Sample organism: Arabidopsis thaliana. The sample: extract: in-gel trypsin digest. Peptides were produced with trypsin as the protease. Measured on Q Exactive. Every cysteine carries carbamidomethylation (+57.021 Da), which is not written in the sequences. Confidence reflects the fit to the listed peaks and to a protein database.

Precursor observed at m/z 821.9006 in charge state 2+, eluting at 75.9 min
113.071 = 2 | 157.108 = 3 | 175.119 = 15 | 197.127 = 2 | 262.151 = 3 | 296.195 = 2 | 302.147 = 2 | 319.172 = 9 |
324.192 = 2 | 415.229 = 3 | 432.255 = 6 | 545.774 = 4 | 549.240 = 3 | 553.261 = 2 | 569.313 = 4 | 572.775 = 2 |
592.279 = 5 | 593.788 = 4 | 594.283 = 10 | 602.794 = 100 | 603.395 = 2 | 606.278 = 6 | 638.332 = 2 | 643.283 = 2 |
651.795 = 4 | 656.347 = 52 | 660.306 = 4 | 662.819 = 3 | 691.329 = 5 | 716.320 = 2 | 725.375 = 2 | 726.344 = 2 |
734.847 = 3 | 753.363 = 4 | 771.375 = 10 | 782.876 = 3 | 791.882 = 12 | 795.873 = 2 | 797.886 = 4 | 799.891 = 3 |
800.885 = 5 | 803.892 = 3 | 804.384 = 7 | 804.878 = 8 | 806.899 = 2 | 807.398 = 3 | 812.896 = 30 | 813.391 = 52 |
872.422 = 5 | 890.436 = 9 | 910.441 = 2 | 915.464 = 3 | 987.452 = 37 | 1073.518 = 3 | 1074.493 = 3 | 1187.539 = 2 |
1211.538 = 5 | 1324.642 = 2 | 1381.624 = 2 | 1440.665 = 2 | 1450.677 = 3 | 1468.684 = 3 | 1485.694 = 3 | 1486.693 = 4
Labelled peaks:
y(1) +R 175.119
y(2) +S 262.151
y(3) +G 319.172
y(4) +L 432.255
y(5) +H 569.313
y(6) +S 656.347
y(7) +D 771.375
y(9)++ +YR 545.774
y(10)++ +N 602.794
y(11)++ +D 660.306
b(3) +[-17.0265]-QLV 324.192
b(5) +DN 553.261
b(6) +Y 716.320
b(7) +R 872.422
b(8) +D 987.452
b(9) +S 1074.493
b(10) +H 1211.538
b(10)++ 606.278
b(11) +L 1324.642
b(11)++ 662.819
b(12)++ +G 691.329
b(13) +S 1468.684
b(13)++ 734.847
y(1)-H2O 157.108
y(3)-NH3 302.147
y(4)-NH3 415.229
y(6)-H2O 638.332
y(7)-H2O 753.363
y(8)-NH3 910.441
y(9)-NH3 1073.518
y(10)-NH3 1187.539
y(10)-H2O++ 593.788
y(10)-NH3++ 594.283
y(11)-NH3++ 651.795
b(13)-H2O 1450.677
a(2) 197.127
a(3) 296.195
precursor-H2O++ 812.896
precursor-NH3++ 813.391
DNYR internal 549.240
Interpretation: [-17.0265]-QLVDNYRDSHLGSR 0.99
Modifications: cyclisation to pyroglutamate on the N-terminus | Monoisotopic mass: 1641.7859 Da | Error: +0.4 ppm | Share of listed intensity explained: 82% | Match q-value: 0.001 | Precursor neutral mass: 1641.787 Da | Order not fixed by the main ion series: Q1-V3